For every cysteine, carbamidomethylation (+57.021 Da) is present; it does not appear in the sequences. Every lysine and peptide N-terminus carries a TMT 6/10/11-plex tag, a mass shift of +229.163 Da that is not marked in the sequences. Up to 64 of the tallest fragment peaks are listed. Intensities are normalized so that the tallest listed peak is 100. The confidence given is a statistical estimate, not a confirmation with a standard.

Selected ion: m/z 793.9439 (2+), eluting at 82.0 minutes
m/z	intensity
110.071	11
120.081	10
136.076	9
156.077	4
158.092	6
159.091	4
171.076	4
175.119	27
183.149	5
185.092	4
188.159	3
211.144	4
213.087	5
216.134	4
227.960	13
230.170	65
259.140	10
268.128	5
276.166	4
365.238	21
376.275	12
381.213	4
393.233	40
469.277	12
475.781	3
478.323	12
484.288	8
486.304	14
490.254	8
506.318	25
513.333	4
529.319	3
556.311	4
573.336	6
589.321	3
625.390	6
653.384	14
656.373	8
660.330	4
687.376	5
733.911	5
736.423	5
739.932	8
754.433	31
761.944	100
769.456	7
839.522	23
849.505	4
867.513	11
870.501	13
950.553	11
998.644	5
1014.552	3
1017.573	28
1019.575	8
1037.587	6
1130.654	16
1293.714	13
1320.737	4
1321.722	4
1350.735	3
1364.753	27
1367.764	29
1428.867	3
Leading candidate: YIFTIM(ox)SPLTR [99%]
Formula: C71[13C]4H120N15[15N]O19S | Precursor error: -0.5 ppm | Explained intensity: 73% | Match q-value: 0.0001 | Neutral mass: 1585.873 Da
Annotated peaks: {"precursor-CH4SO++": 761.944, "tag ion": 230.170, "b1": 393.233, "b4": 754.433, "y9-CH4SO": 1017.573, "y1": 175.119, "b2": 506.318, "a5": 839.522, "a1": 365.238, "y10-CH4SO": 1130.654, "y4": 486.304, "b3": 653.384, "b9-H2O": 1293.714, "y8-CH4SO": 870.501, "a2": 478.323, "y4-NH3": 469.277, "b6-CH4SO": 950.553, "b5": 867.513, "Imm-F": 120.081, "y2-NH3": 259.140, "Imm-Y": 136.076, "y6-CH4SO": 656.373, "y7-CH4SO": 769.456, "y5": 573.336, "a3": 625.390, "b7-CH4SO": 1037.587, "y1-NH3": 158.092, "b4-H2O": 736.423, "b5-H2O": 849.505, "y5-NH3": 556.311, "y2": 276.166, "y10-NH3++": 589.321, "b6": 1014.552}

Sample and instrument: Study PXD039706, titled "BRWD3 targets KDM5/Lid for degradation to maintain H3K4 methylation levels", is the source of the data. The analysed material came from Drosophila melanogaster. Sample conditions: material: embryos; time: 18-24 h after egg laying; extract: anti-HA immunoprecipitation; mixed conditions: BRWD3-HA IP and Oregon-R control IP, 3 replicates each. The proteins were cleaved with trypsin. Fragmentation by HCD; spectra measured on Orbitrap Fusion.